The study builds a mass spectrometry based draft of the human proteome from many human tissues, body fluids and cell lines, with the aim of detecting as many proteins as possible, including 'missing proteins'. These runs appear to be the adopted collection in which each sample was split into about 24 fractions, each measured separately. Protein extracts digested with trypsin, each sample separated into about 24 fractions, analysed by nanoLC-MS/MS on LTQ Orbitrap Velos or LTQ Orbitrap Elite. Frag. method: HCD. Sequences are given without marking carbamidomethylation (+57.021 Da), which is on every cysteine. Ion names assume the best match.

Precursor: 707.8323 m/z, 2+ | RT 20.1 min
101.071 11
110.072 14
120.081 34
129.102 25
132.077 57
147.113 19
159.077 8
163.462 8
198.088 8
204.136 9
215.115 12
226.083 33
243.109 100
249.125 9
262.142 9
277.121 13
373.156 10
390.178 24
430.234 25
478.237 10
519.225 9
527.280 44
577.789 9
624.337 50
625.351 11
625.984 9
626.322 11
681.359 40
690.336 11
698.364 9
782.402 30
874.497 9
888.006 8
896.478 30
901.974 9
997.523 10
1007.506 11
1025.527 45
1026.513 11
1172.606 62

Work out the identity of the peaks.
y1 147.113 | y2 262.142 | y4 430.234 | y5 527.280 | y6 624.337 | y7 681.359 | y8 782.402 | b2 243.109 | b3 390.178 | b4 519.225 | y1-H2O 129.102 | b2-NH3 226.083 | b3-NH3 373.156 | a2 215.115 | internal-TG 159.077 | internal-FE-CO 249.125 | internal-FE 277.121 | immonium Q 101.071 | immonium F 120.081

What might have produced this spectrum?
NQFENTGPPPADK
ID confidence: very high, 99%